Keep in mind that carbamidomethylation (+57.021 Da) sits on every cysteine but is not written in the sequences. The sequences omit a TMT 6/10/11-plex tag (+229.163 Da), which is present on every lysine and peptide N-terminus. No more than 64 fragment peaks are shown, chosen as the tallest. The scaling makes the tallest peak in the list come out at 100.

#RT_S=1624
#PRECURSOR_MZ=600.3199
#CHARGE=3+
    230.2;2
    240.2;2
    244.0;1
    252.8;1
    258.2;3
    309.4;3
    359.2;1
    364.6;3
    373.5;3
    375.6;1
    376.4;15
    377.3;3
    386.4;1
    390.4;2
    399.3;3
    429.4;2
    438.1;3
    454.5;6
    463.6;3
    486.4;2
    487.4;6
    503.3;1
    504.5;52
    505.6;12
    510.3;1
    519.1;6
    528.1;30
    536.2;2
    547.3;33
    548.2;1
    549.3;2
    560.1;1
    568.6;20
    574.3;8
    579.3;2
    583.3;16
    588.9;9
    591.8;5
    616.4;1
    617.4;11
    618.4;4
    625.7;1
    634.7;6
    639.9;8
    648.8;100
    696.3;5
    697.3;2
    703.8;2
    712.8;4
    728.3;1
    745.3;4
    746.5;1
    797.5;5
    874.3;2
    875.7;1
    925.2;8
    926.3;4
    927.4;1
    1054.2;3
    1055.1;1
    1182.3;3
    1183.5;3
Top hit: STMM(ox)TQEQIQK - strong, 85% / STM(ox)MTQEQIQK - very weak, 15%
Modified residues: oxidation on M4
Chemical formula: C69[13C]8H133N17[15N]2O25S2
Backbone bonds with an ion: 8 of 10
Observed mass: 1797.938 Da
Stretches of unproven order: S1-M3
Labelled peaks under the best match:
* 309.4 = y_3(2+)
* 376.4 = y_1
* 377.3 = y_1+i
* 399.3 = b_5(2+)
* 504.5 = y_2
* 505.6 = y_2+i
* 528.1 = b_7(2+)
* 549.3 = b_3
* 591.8 = b_8(2+)
* 617.4 = y_3
* 618.4 = y_3+i
* 648.8 = b_9(2+)
* 696.3 = b_4
* 697.3 = b_4+i
* 745.3 = y_4
* 797.5 = b_5
* 874.3 = y_5
* 925.2 = b_6
* 926.3 = b_6+i

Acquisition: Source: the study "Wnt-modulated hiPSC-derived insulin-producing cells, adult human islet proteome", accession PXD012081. Species of origin: Homo sapiens. Recorded for this sample: run type: fraction series; material: hiPSC-derived pancreatic endocrine cells and adult pancreatic islets (mixed in TMT pool); extract: basic pH reversed-phase peptide fraction. The proteins were cleaved with trypsin. Peptides were fragmented with CID and the spectra were recorded on Orbitrap Fusion. Fragments were measured at unit resolution, so match them within 0.5 m/z.